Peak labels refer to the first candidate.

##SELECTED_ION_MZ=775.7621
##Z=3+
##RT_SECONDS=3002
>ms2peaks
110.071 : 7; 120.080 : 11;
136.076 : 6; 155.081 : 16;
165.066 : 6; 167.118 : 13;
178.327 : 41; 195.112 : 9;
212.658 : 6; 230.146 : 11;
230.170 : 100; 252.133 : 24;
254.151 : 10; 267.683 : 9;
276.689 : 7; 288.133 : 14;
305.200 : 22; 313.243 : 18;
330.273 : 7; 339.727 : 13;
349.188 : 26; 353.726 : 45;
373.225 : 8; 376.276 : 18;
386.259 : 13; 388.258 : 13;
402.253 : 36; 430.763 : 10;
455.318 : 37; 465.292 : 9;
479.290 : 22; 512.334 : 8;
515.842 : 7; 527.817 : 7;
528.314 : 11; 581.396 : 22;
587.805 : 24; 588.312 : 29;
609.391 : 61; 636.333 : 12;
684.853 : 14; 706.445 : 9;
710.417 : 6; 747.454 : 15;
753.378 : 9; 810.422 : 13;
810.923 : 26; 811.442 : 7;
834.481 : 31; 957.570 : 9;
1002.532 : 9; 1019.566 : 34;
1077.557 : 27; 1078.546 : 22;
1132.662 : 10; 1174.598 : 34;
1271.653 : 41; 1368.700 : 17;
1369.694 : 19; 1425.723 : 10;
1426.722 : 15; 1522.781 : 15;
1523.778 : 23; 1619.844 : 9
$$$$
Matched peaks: 753.378 [y6], 1077.557 [y9 +PQV], 1174.598 [y10 +P], 587.805 [y10^2], 1271.653 [y11 +P], 636.333 [y11^2], 1368.700 [y12 +P], 684.853 [y12^2], 1425.723 [y13 +G], 1522.781 [y14 +P], 1619.844 [y15 +P], 810.422 [y15^2], 455.318 [b2 +K[+229.1629]P], 276.689 [b3^2 +P], 609.391 [b4 +G], 305.200 [b4^2], 706.445 [b5 +P], 353.726 [b5^2], 402.253 [b6^2 +P], 957.570 [b8 +PG], 479.290 [b8^2], 527.817 [b9^2 +P], 267.683 [b3-18^2], 330.273 [a1], 581.396 [a4], 155.081 [int(PG)], 167.118 [int(PP-28)], 195.112 [int(PP)], 252.133 [int(PPG)], 349.188 [int(PPGP)], 136.076 [imm. Y], 230.170 [whole tag], 588.312 [y10^2 iso1], 1369.694 [y12 iso1], 1426.722 [y13 iso1], 1523.778 [y14 iso1]
Peptide candidates:
  K[+229.1629]PPGPPPGPPPPQVVQMYGR (90%)
  [+229.1629]-KPPGPPPGPPPPQVVQMYGR (10%)
Monoisotopic mass: 2324.2666 Da | Error: -0.9 ppm | Intensity explained: 67% | Backbone bonds with an ion: 11 of 19 | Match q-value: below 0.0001 | Residues the ladder does not order: K1-P2, P12-V14, V15-R20

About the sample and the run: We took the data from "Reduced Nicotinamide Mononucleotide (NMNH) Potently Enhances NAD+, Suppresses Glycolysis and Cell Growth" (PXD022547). Taxonomy: Homo sapiens. The sample: material: cultured cells. Proteins were cut into peptides with trypsin. The mass spectrometer used was Orbitrap Fusion Lumos, with HCD as the fragmentation method.